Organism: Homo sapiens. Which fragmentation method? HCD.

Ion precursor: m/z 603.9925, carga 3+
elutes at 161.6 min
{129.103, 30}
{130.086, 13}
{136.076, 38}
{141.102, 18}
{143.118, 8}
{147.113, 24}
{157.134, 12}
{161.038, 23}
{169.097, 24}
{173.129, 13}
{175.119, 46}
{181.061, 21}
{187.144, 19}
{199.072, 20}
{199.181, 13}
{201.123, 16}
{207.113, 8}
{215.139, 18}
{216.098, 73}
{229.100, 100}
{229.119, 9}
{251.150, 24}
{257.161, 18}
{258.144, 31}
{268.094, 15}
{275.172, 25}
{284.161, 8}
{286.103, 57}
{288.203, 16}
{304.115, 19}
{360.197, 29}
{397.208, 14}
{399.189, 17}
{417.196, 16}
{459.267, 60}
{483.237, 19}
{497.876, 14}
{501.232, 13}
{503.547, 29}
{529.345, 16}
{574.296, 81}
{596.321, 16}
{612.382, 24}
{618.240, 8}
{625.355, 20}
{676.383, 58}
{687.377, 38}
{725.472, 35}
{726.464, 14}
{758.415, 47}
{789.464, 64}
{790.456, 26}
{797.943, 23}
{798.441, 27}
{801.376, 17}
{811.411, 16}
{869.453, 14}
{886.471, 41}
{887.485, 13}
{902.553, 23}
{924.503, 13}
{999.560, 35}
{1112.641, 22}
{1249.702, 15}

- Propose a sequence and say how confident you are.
  SQTMIHLLQALDVANR [confident]

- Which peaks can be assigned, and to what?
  {"y1": 175.119, "b2-NH3": 199.072, "b2": 216.098, "y3": 360.197, "b7-H2O++": 397.208, "y4": 459.267, "internal TMIH": 483.237, "y5": 574.296, "y11++": 625.355, "y6": 687.377, "y7": 758.415, "y14++": 797.943, "y14++ iso1": 798.441, "b7": 811.411, "y8-NH3": 869.453, "y8": 886.471, "b8": 924.503, "y9": 999.560, "y10": 1112.641, "y11": 1249.702}

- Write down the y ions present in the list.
  y1, y3, y4, y5, y6, y7, y8, y9, y10, y11 and y14.

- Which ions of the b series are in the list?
  b2, b7 and b8.